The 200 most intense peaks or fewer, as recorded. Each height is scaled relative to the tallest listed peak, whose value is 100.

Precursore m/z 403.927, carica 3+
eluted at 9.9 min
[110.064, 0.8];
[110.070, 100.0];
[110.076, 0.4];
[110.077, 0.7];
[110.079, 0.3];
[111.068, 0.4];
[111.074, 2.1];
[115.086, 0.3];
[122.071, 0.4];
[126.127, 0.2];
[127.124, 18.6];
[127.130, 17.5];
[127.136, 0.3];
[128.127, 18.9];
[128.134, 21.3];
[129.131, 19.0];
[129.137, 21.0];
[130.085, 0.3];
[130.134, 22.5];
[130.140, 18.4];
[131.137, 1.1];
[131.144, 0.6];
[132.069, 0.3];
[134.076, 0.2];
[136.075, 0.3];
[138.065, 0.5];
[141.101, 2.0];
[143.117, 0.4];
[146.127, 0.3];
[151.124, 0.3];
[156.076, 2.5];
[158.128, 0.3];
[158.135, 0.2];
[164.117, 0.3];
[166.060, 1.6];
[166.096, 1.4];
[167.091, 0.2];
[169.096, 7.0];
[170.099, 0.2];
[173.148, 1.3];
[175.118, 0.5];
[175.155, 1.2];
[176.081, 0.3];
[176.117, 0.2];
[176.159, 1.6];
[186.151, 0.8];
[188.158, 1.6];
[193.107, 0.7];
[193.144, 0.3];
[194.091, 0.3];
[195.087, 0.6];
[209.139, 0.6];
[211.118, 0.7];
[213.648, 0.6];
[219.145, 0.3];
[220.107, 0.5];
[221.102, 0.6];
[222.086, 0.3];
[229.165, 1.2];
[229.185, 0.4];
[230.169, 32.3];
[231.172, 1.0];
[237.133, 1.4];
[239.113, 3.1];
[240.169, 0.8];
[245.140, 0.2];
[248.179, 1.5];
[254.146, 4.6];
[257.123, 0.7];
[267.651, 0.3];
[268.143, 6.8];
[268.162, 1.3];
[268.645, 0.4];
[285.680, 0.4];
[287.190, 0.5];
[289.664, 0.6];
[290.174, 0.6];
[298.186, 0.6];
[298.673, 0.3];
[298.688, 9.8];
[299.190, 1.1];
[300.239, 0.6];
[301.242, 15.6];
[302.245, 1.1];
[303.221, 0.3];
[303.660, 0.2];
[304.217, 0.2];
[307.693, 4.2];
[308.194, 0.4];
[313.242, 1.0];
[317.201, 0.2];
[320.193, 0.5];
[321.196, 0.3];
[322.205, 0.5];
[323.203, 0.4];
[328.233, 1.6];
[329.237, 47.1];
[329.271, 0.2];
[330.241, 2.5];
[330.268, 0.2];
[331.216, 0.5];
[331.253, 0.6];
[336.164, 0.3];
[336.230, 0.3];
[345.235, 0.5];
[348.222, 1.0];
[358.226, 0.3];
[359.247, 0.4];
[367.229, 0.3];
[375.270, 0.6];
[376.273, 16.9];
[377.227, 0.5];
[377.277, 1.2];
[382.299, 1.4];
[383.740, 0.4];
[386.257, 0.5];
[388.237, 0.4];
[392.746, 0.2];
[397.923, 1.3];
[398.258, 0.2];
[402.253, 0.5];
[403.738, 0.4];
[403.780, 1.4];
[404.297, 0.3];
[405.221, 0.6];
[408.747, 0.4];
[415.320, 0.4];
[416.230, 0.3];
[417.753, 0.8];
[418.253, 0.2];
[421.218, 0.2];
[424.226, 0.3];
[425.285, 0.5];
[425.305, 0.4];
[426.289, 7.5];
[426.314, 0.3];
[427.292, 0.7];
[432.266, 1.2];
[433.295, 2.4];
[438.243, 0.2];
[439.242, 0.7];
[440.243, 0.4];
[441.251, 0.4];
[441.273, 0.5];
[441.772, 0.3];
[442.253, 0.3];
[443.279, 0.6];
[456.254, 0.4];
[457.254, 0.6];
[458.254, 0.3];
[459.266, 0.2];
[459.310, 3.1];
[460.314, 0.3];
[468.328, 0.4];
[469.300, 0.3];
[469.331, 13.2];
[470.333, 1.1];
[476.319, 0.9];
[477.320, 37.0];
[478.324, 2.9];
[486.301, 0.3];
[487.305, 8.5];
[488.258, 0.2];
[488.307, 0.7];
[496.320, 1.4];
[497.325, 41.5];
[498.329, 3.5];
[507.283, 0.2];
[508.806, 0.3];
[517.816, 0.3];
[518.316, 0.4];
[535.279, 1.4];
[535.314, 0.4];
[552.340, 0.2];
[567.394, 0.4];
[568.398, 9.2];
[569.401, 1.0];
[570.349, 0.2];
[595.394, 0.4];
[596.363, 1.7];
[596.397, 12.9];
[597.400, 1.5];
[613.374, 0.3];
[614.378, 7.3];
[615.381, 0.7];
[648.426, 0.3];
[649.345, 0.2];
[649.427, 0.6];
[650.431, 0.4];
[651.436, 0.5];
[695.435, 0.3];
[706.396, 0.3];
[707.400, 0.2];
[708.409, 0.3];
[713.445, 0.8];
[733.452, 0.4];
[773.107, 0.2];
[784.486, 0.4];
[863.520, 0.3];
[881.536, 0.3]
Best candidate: (tmt)-VPAVHTK(tmt) [99%]
PTMs: a TMT 6/10/11-plex tag on the N-terminus and a TMT 6/10/11-plex tag on K7; Formula: C50[13C]8H98N12[15N]2O13; Intensity explained: 86%; Backbone bonds with an ion: 6 of 6; Neutral mass: 1208.759 Da
Peak labels: 376.273 is y1, 477.320 is y2, 614.378 is y3, 307.693 is y3 2+, 713.445 is y4, 784.486 is y5, 392.746 is y5 2+, 881.536 is y6, 441.273 is y6 2+, 329.237 is b1, 426.289 is b2, 497.325 is b3, 596.397 is b4, 733.452 is b5, 367.229 is b5 2+, 417.753 is b6 2+, 359.247 is y1-NH3, 459.310 is y2-H2O, 596.363 is y3-H2O, 298.688 is y3-H2O 2+, 695.435 is y4-H2O, 348.222 is y4-H2O 2+, 383.740 is y5-H2O 2+, 863.520 is y6-H2O, 432.266 is y6-H2O 2+, 358.226 is b5-H2O 2+, 408.747 is b6-H2O 2+, 301.242 is a1, 469.331 is a3, 568.398 is a4, 397.923 is p-H2O 3+, 141.101 is int. PA-CO, 169.096 is int. PA, 209.139 is int. VH-CO, 211.118 is int. HT-CO, 221.102 is int. HT-H2O, 237.133 is int. VH, 239.113 is int. HT, 268.162 is int. PAV, 405.221 is int. PAVH, 110.070 is immonium H, 230.169 is whole tag, 126.127 is reporter ion, 127.124 is reporter ion, 127.130 is reporter ion, 127.136 is reporter ion, 128.127 is reporter ion, 128.134 is reporter ion, 129.131 is reporter ion, 129.137 is reporter ion, 130.134 is reporter ion, 130.140 is reporter ion, 131.137 is reporter ion, 131.144 is reporter ion, 170.099 is int. PA iso1, 231.172 is whole tag iso1, 299.190 is y3-H2O 2+ iso1, 302.245 is a1 iso1, 308.194 is y3 2+ iso1, 330.241 is b1 iso1, 377.277 is y1 iso1, 398.258 is p-H2O 3+ iso1, 418.253 is b6 2+ iso1, 427.292 is b2 iso1, 441.772 is y6 2+ iso1, 460.314 is y2-H2O iso1, 470.333 is a3 iso1, 478.324 is y2 iso1, 498.329 is b3 iso1, 569.401 is a4 iso1, 597.400 is b4 iso1, 615.381 is y3 iso1

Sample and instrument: The digestion used trypsin. Method used for fragmentation: HCD.